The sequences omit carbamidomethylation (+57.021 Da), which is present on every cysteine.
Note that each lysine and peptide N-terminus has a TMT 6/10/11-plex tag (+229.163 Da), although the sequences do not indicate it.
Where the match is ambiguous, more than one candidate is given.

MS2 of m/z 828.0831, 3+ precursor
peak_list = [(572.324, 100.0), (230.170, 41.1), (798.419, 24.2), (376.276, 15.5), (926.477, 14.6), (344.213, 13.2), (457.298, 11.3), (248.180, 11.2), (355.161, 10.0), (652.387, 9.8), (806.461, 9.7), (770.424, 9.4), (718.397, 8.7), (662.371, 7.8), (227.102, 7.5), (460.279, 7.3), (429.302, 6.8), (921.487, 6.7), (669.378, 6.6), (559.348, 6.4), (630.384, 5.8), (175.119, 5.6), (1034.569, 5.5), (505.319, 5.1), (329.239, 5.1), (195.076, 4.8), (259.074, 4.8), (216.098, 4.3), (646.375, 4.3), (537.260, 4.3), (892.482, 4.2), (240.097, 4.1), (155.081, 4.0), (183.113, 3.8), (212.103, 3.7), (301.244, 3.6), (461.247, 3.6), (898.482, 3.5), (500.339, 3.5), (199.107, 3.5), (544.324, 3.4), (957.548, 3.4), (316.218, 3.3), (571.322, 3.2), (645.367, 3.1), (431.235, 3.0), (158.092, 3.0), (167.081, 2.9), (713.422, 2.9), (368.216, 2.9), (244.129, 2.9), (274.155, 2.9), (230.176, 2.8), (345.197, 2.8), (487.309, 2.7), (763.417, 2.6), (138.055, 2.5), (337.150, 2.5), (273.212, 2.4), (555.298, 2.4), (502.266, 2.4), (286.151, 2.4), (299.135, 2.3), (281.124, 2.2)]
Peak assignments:
y1 +R: 175.119
y3 +QQ: 431.235
y4 +L: 544.324
y5 +T: 645.367
y8 +AQL: 957.548
b1 +V: 329.239
b2 +M: 460.279
b3 +V: 559.348
b4 +A: 630.384
y1-NH3: 158.092
y2-NH3: 286.151
b5-H2O: 713.422
a1: 301.244
intact tag: 230.170
Top candidate: VMVATQQEM[Oxidation]M[Oxidation]DAQLTLQQR
How sure: good
Modifications: oxidation on M9 and oxidation on M10; Monoisotopic mass: 2481.2229 Da; Precursor mass error: +1.9 ppm; Intensity explained: 20%; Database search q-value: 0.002; Source protein: NADH dehydrogenase [ubiquinone] 1 beta subcomplex subunit 7 (Ndufb7, D3ZLT1)

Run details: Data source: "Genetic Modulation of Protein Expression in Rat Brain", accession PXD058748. Species: Rattus norvegicus. Recorded for this sample: material: whole brain. Proteins were proteolysed with trypsin. The measurements used Orbitrap Fusion as the mass spectrometer and HCD for fragmentation.